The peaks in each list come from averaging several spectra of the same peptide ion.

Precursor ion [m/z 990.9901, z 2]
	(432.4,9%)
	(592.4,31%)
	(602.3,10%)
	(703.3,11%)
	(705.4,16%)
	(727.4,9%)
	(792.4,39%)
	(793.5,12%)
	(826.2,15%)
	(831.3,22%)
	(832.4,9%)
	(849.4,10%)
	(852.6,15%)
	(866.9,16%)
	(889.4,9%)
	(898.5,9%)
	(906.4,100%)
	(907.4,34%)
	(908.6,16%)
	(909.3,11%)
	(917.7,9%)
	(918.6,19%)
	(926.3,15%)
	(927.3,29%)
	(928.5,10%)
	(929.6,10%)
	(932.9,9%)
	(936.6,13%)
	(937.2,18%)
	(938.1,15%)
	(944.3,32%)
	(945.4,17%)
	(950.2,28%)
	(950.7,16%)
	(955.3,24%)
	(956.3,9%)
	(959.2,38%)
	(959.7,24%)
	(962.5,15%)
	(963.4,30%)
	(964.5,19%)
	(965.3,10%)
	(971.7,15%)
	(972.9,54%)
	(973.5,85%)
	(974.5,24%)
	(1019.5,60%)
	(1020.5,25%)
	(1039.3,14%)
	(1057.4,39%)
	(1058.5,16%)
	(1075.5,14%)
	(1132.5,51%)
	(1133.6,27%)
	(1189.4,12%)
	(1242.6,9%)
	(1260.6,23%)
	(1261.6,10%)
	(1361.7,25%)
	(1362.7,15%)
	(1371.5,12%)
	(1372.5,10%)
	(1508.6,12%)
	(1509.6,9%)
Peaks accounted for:
y5	592.4
b8-H2O	703.3
y6	705.4
y7	792.4
y7 isotope	793.5
b9-H2O	831.3
b9-H2O isotope	832.4
b9	849.4
y8-NH3 or y16-H2O 2+	889.4
y16 2+	898.5
y8	906.4
y8 isotope	907.4
b10-H2O	944.3
b10-H2O isotope	945.4
b10	962.5
y9	1019.5
y9 isotope	1020.5
b11-H2O	1057.4
b11-H2O isotope	1058.5
b11	1075.5
y10	1132.5
y10 isotope	1133.6
b12	1189.4
y11-H2O	1242.6
y11	1260.6
y11 isotope	1261.6
y12	1361.7
y12 isotope	1362.7
y13	1508.6
y13 isotope	1509.6
Top candidate: AGGTGEM[Oxidation]TQLLNSLC[Carbamidomethyl]TAIK (99%)
Mods: oxidation on M7 and carbamidomethylation on C15; Chemical formula: C81H141N23O30S2; Monoisotopic mass: 1979.9656 Da; Bonds covered: 10 of 18; Protein match: Fructose-1,6-bisphosphatase 1 (Fbp1, P19112); Protein positions: 25-43; Taxon: Rattus norvegicus; Order not fixed by the main ion series: A1-G3, T4-E6, C15-K19

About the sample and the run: The biological source of the sample is Rattus norvegicus. The data were collected using CID fragmentation. Low-resolution MS/MS; allow 0.5 m/z on fragment masses.